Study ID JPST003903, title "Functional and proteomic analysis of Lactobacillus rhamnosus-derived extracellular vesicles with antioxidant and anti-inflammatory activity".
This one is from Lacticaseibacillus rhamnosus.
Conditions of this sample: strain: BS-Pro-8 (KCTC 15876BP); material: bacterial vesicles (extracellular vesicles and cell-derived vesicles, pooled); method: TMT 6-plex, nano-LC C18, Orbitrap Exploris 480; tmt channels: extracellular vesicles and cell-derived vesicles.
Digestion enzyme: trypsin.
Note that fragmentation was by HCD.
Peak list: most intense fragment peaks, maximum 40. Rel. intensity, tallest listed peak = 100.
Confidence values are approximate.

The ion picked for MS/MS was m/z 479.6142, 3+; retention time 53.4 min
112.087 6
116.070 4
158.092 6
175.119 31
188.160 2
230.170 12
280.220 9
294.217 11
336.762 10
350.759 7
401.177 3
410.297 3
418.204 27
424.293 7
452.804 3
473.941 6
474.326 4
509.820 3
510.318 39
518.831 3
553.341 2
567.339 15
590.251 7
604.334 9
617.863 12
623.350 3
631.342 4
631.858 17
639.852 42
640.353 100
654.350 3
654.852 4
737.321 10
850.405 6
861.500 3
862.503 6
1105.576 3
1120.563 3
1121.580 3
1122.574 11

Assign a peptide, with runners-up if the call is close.
- [TMT6plex]-K[TMT6plex]IFGDNER | 0.99

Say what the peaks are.
112.087 is R-NH3 immonium, 158.092 is y1-NH3, 175.119 is y1, 230.170 is whole tag, 294.217 is b1 2+, 350.759 is b2 2+, 401.177 is y3-NH3, 418.204 is y3, 424.293 is b3 2+, 452.804 is b4 2+, 473.941 is p-NH3 3+, 510.318 is b5 2+, 567.339 is b6 2+, 590.251 is y5, 623.350 is b7-NH3 2+, 631.858 is b7 2+, 737.321 is y6, 850.405 is y7

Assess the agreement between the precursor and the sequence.
The m/z calculates to 479.6136, so the error is +1.3 ppm.

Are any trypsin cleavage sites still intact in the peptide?
Number missed: 1, directly after K1.